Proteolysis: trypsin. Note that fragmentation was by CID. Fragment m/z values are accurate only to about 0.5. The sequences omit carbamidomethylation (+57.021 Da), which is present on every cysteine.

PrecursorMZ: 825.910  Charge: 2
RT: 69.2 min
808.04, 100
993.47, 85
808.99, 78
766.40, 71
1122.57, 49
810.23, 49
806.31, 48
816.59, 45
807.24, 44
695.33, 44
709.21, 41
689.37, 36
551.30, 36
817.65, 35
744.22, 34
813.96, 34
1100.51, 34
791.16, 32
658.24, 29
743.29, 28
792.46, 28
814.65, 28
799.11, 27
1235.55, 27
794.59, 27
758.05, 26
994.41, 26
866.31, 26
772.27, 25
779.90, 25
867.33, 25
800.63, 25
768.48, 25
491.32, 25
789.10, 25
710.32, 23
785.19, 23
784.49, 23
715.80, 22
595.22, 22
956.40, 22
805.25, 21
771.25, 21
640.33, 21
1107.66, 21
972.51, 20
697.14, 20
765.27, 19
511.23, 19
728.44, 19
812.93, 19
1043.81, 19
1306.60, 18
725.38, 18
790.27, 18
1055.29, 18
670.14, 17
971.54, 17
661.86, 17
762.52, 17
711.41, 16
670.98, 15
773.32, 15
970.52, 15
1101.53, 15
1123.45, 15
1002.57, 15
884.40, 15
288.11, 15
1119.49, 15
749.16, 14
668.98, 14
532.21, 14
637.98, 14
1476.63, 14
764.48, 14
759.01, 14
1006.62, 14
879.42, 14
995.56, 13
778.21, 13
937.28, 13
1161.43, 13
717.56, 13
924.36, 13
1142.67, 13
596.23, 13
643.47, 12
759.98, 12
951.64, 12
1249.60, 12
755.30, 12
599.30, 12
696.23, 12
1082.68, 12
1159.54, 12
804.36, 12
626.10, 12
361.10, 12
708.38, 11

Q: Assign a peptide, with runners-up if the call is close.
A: SWAALEGIQYEDLR
Posterior probability: 99%

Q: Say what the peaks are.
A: 288.11 [y2], 511.23 [b5-18], 532.21 [y4], 640.33 [b6-18], 658.24 [b6], 689.37 [y12^2], 695.33 [y5], 696.23 [y5 13C], 806.31 [y6-17], 816.59 [precursor-18^2], 956.40 [b9], 993.47 [y8], 994.41 [y8 13C], 1119.49 [b10], 1122.57 [y9], 1123.45 [y9 13C], 1235.55 [y10], 1306.60 [y11], 1476.63 [b13]

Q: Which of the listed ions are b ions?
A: b6, b9, b10 and b13.

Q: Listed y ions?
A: y2, y4, y5, y8, y9, y10, y11 and y12.